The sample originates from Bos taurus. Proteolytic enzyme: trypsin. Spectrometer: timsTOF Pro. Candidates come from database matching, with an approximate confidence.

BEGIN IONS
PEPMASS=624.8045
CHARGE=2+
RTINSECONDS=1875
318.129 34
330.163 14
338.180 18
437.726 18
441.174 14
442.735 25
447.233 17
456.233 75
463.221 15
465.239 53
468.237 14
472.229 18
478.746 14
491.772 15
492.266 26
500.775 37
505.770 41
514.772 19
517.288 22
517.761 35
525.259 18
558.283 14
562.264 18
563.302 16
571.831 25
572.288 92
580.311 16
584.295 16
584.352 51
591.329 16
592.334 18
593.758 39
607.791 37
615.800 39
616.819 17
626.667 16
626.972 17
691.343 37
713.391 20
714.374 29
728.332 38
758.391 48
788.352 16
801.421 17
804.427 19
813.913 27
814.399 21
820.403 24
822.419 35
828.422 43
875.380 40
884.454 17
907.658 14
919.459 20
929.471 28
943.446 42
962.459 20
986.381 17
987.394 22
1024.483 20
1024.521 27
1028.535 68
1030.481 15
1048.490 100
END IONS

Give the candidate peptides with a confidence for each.
SIEDLRNTVDS, 99%

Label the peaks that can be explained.
691.343 = y6, 804.427 = y7 +L, 919.459 = y8 +D, 1048.490 = y9 +E, 330.163 = b3 +SIE, 558.283 = b5 +DL, 714.374 = b6 +R, 828.422 = b7 +N, 929.471 = b8 +T, 465.239 = b8++, 1028.535 = b9 +V, 514.772 = b9++, 572.288 = b10++ +D, 1030.481 = y9-H2O, 456.233 = b8-H2O++, 505.770 = b9-H2O++, 615.800 = parent-H2O++

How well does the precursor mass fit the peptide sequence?
By calculation the m/z is 624.8070, which means an error of -3.9 ppm.

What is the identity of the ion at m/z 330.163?
The peak at m/z 330.163 comes from b3, that is, the first 3 residues (SIE), charge 1+.

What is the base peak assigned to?
The ion y9 gives the peak at m/z 1048.490; it corresponds to the last 9 residues (EDLRNTVDS), charge 1+.

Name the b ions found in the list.
b3, b5, b6, b7, b8, b9 and b10.